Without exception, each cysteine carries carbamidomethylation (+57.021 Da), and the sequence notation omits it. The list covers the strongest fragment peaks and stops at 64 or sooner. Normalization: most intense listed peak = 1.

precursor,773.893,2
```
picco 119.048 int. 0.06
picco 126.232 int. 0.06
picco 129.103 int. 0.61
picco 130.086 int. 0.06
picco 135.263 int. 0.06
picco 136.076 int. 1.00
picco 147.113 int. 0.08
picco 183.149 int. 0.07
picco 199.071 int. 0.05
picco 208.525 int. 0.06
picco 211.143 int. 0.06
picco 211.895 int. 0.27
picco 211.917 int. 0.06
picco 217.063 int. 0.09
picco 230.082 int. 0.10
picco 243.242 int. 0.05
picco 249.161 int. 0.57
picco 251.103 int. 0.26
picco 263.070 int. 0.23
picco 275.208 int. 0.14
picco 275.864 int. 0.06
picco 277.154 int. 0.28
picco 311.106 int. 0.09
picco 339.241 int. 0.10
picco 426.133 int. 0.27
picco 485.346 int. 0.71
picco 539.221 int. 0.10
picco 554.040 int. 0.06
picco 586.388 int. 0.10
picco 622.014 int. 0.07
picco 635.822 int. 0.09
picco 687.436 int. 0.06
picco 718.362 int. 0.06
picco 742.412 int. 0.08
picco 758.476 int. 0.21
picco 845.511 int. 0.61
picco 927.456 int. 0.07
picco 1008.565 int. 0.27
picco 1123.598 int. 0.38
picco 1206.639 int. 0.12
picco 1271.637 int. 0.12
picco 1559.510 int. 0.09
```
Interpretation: LYM(+15.99)DYSATTPIKK - 0.99
PTMs: oxidation on M3; Calculated monoisotopic mass: 1545.7749 Da; Share of listed intensity explained: 82%; Protein match: Cysteine desulfurase IscS (iscS2, Q18BE4); Taxon: Clostridioides difficile; Measured neutral mass: 1545.771 Da; Order taken from the database: L1-Y2, P10-I11
Peak labels: 129.103 [y1-H2O] | 130.086 [y1-NH3] | 136.076 [immonium Y] | 147.113 [y1] | 183.149 [internal-PI-CO] | 211.143 [internal-PI] | 249.161 [a2] | 251.103 [internal-YS] | 263.070 [internal-M(+15.99)D] | 275.208 [y2] | 277.154 [b2] | 311.106 [internal-YM(+15.99)] | 339.241 [internal-PIK] | 426.133 [internal-YM(+15.99)D] | 485.346 [y4] | 539.221 [b4] | 586.388 [y5] | 635.822 [y11(2+)] | 687.436 [y6] | 758.476 [y7] | 845.511 [y8] | 1008.565 [y9] | 1123.598 [y10] | 1206.639 [y11-CH4SO]

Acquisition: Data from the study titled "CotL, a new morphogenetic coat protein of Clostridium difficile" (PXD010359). The sample under study is from Clostridioides difficile 630. The proteins had been digested by trypsin. Data were collected with HCD fragmentation on Q Exactive HF.